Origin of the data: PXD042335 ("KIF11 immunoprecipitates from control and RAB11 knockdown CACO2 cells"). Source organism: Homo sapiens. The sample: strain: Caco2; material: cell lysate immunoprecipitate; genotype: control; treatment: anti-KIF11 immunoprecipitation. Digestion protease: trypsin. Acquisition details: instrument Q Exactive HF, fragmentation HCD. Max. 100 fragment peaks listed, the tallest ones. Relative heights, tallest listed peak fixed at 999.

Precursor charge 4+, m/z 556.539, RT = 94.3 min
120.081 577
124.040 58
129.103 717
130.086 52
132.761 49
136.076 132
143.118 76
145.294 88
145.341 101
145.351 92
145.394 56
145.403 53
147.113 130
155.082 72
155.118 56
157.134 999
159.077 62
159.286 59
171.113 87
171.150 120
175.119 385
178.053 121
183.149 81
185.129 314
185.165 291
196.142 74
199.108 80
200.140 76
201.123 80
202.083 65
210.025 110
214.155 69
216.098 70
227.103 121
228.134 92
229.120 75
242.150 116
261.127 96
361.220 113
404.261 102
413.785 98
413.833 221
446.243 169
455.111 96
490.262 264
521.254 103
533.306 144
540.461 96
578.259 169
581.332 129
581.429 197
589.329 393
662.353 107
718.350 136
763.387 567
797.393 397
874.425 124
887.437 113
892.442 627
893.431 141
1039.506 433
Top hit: ALGM[Oxidation]KLPETNLFETEETRK
ID confidence: secure, 99%
Lower-ranked matches: none
Modifications: oxidation on M4 | Formula: C96H159N25O33S | Cleavages seen: 9 of 18 | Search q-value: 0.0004 | From protein: Lysine--tRNA ligase (KARS1, Q15046) | Protein positions: 403-421 | Protein's organism: Homo sapiens | Neutral mass: 2222.127 Da
Marked peaks: imm(F) (120.081), y1-H2O (129.103), y1-NH3 (130.086), internal-LG-CO (143.118), y1 (147.113), a2 (157.134), internal-LG (171.113), b2 (185.129), internal-PE-CO (199.108), internal-NL-CO (200.140), a3 (214.155), internal-TN (216.098), internal-PE (227.103), internal-NL (228.134), b3 (242.150), y3 (404.261), internal-LGM[Oxidation]K (446.243), y4 (533.306), y5 (662.353), y13²⁺ (797.393), y7-H2O (874.425), y7 (892.442), y8 (1039.506)